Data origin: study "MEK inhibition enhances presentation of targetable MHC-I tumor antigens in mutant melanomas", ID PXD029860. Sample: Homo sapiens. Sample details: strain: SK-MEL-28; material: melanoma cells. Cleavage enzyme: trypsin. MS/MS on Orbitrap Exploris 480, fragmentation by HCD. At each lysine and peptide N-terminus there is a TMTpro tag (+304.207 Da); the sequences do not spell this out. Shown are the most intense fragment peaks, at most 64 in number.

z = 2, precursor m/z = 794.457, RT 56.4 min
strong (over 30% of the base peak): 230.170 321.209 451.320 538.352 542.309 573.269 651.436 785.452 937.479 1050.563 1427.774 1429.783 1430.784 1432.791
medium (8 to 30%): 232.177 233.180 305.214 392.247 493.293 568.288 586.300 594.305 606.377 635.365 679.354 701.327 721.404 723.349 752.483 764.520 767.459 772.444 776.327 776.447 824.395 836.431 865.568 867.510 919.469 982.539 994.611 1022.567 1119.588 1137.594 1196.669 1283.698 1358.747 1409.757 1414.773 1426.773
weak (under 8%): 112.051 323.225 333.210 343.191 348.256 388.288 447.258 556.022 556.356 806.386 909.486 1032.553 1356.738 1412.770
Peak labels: {"451.320": "y1 +K", "538.352": "y2 +S", "651.436": "y3 +I", "752.483": "y4 +T", "867.510": "y5 +D", "982.539": "y6 +D", "1196.669": "y8 +TI", "392.247": "b1 +S", "493.293": "b2 +T", "606.377": "b3 +I", "721.404": "b4 +D", "836.431": "b5 +D", "937.479": "b6 +T", "1050.563": "b7 +I", "1137.594": "b8 +S", "919.469": "b6-H2O", "1032.553": "b7-H2O", "1119.588": "b8-H2O", "909.486": "a6", "1022.567": "a7", "785.452": "p-H2O 2+", "305.214": "whole tag"}
Interpretation: STIDDTISK (99%)
Modified residues: only the fixed ones
Molecular formula: C56[13C]14H120N12[15N]4O24
Calculated mass: 1586.9012 Da
Intensity explained: 39%
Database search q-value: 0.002
Source protein: Clathrin interactor 1 (CLINT1, Q14677)
Species: Homo sapiens
Neutral mass: 1586.899 Da
Stretches of unproven order: none